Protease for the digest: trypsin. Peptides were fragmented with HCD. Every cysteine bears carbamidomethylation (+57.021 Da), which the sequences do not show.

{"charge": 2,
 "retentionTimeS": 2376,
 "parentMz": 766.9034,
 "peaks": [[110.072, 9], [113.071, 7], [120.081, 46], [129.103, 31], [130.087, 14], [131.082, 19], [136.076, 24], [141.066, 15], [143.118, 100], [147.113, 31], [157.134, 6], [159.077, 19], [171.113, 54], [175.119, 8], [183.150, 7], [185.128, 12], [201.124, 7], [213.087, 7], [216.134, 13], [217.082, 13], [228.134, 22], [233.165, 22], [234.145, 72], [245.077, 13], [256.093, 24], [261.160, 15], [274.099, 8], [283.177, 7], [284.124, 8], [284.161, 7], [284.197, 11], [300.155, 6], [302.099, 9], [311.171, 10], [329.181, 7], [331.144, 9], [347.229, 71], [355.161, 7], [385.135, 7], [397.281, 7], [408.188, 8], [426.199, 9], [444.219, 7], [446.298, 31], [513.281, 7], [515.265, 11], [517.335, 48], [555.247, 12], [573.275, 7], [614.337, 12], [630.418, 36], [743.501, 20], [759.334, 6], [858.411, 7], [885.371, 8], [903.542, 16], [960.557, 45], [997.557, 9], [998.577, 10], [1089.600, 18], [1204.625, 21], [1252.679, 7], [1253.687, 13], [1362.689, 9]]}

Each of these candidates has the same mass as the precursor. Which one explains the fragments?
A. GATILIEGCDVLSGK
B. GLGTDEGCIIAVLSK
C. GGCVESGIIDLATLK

Candidate B, GLGTDEGCIIAVLSK.

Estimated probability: 0.99
Interpreted peaks: y(1)-H2O 129.103, y(1)-NH3 130.087, internal-GT-CO 131.082, internal-GT-H2O 141.066, a(2) 143.118, y(1) 147.113, internal-IA-CO 157.134, internal-GT 159.077, b(2) 171.113, internal-IA 185.128, internal-LS 201.124, y(2)-H2O 216.134, internal-TD 217.082, b(3) 228.134, y(2) 234.145, internal-DE 245.077, internal-IAV 284.197, internal-DEG 302.099, b(4)-H2O 311.171, b(4) 329.181, internal-GCI 331.144, y(3) 347.229, internal-IIAV 397.281, b(5)-H2O 426.199, y(4) 446.298, y(5) 517.335, y(6) 630.418, y(7) 743.501, b(9)-H2O 885.371, y(8) 903.542, y(9) 960.557, y(10) 1089.600, y(11) 1204.625, y(13) 1362.689